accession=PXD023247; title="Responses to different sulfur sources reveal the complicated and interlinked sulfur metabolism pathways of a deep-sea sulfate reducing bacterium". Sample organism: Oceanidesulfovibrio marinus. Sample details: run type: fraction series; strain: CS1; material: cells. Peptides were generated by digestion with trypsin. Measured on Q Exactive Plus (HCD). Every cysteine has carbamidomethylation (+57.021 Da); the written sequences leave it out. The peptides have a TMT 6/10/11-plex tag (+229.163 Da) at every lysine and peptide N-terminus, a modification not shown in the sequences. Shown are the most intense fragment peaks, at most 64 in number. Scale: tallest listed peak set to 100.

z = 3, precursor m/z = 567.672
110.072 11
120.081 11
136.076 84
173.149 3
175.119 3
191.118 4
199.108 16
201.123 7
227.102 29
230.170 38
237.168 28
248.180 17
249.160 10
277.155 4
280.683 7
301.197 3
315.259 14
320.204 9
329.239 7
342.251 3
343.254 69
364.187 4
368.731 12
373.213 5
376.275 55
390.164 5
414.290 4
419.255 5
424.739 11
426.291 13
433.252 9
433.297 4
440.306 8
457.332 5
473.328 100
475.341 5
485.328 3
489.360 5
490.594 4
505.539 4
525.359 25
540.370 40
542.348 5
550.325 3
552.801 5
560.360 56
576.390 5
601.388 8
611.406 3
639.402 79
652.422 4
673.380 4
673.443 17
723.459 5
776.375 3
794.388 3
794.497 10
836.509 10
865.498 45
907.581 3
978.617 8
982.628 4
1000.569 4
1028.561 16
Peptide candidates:
1) PVVNPEYISPK - almost certain
Molecular formula: C74[13C]8H131N15[15N]2O21; Matched intensity: 66%; Bond coverage: 8 of 10; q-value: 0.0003; Protein match: Adenylyl-sulfate reductase subunit alpha (DQK91_00230, A0A6P1ZPA3); Residues: 528-538; Organism: Oceanidesulfovibrio marinus; Order taken from the database: P1-V2, P5-E6
Explained peaks: imm. Y (136.08); PE-CO internal (199.11); IS internal (201.12); PE internal (227.10); tag ion (230.17); y2^2+ (237.17); YI-CO internal (249.16); YI internal (277.16); y3^2+ (280.68); YIS internal (364.19); y1 (376.28); PEY internal (390.16); b2 (426.29); y2 (473.33); b3 (525.36); y3-H2O (542.35); y3 (560.36); a4 (611.41); b4 (639.40); y4 (673.44); y5 (836.51); b6 (865.50); a7 (1000.57); b7 (1028.56)